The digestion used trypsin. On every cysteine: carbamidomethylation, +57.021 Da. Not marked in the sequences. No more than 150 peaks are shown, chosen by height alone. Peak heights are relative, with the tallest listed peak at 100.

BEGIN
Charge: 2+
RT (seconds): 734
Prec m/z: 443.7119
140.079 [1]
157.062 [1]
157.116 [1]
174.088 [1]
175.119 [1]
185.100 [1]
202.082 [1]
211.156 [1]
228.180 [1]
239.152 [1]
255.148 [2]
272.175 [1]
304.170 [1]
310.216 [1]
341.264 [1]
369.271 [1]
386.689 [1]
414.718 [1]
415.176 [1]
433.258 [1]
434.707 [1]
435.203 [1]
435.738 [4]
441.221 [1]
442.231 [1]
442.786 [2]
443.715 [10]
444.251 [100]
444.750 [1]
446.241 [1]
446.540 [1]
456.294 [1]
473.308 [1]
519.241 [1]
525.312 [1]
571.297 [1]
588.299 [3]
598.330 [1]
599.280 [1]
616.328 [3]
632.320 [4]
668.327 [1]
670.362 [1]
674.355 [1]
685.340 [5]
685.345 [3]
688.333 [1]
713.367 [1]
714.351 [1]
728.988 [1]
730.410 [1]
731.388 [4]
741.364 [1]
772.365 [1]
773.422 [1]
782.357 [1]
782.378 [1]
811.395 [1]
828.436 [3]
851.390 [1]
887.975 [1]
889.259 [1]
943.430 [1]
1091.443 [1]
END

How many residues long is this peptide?
Number of residues: 7.

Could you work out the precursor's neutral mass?
(m/z − 1.00728) × 2 = 885.409 Da.

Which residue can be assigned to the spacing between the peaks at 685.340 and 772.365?
Here the gap is 87.025, a match for serine (S) with its residue mass of 87.032.

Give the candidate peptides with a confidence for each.
NSPFHER
Confidence in the match: very strong, 99%

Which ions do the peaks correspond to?
174.088: a2; 175.119: y1; 202.082: b2; 386.689: y6^2; 434.707: prec-H2O^2; 435.203: prec-NH3^2; 441.221: y3; 443.715: prec^2; 685.340: y5; 772.365: y6

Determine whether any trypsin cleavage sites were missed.
Missed sites: 0.

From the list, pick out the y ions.
y1, y3, y5 and y6.

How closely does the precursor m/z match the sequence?
The calculated m/z is 443.7119, so the error is -0.1 ppm.

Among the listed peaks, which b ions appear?
b2.